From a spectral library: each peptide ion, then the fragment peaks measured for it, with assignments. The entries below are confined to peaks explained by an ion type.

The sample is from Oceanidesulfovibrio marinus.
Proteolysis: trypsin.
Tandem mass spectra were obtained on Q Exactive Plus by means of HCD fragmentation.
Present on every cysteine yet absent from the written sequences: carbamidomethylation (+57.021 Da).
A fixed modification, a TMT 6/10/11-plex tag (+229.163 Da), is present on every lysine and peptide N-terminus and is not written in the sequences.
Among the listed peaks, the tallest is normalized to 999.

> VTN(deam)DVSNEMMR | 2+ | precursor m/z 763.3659
104.053 72 imm. M
112.087 36 imm. R-NH3
157.108 27 y1-H2O
158.092 64 y1-NH3
175.119 333 y1
230.170 999 cleaved tag
289.132 97 y2-NH3
301.243 154 a1
329.238 231 b1
420.172 27 y3-NH3
430.286 55 b2
437.199 124 y3
545.312 184 b3
660.340 281 b4
754.354 84 prec-H2O++
754.854 98 prec-NH3++
759.404 65 b5
828.429 34 b6-H2O
846.437 50 b6
866.382 176 y7
960.481 26 b7
981.412 138 y8
1089.526 100 b8
1096.435 38 y9
1197.486 124 y10
1220.567 48 b9
Chance of being right: 99%

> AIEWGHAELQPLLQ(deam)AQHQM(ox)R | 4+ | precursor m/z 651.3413
101.071 163 imm. Q
102.055 121 imm. E
110.072 641 imm. H
159.092 76 imm. W
175.119 312 y1
183.149 193 internal PL-CO
200.102 43 internal AQ
201.087 83 internal AE
211.144 106 internal PL
230.170 125 cleaved tag
242.150 86 internal LQ
243.134 86 internal IE
262.140 58 y4-CH4SO++
294.139 78 y4++
314.169 61 internal AEL
324.227 53 internal PLL
386.214 102 y3-CH4SO
393.687 71 y6++
414.290 58 b2
450.212 105 y3
453.271 53 internal PLLQ(deam)
462.250 349 b6++
497.769 164 b7++
514.749 46 y8++
523.275 175 y4-CH4SO
543.333 186 b3
562.290 589 b8++
587.272 151 y4
587.820 119 y10-CH4SO++
618.831 450 b9++
619.824 209 y10++
635.342 148 prec-CH4SO++++
635.591 174 prec-CH4SO++++ isotope
674.354 59 b10-NH3++
675.339 51 y11-NH3++
682.861 999 b10++
715.330 70 y5
722.369 152 y6-CH4SO
729.413 74 b4
731.385 55 b11++
786.364 96 y6
786.435 283 b5
787.927 136 b12++
788.432 158 b12++ isotope
851.411 176 y7-CH4SO
908.994 43 b14++
915.407 118 y7
964.494 101 y8-CH4SO
1028.494 87 y8
1174.633 76 y10-CH4SO
1238.631 61 y10
Chance of being right: 98%

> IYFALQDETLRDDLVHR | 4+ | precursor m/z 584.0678
101.071 133 imm. Q
102.055 67 imm. E
110.071 189 imm. H
120.081 527 imm. F
136.075 98 imm. Y
157.133 68 internal AL-CO
158.092 28 y1-NH3
175.119 435 y1
185.128 34 internal AL
230.170 189 cleaved tag
242.149 63 internal LQ
244.092 39 internal QD
295.150 33 y2-NH3
312.177 94 y2
315.258 62 a1
343.253 233 b1
411.246 76 y3
455.746 30 y7++
506.317 488 b2
512.289 60 y8++
524.329 179 y4
562.811 162 y9++
618.326 74 y10-H2O++
625.391 66 a3
627.333 377 y10++
639.357 70 y5
653.385 664 b3
675.842 27 y11-H2O++
676.333 56 y11-NH3++
684.846 742 y11++
696.426 92 a4
724.422 999 b4
739.871 145 y12-H2O++
740.364 470 y12-NH3++
748.875 614 y12++
754.381 45 y6
805.418 221 y13++
832.422 46 y14-NH3++
837.506 169 b5
840.937 55 y14++
Chance of being right: 99%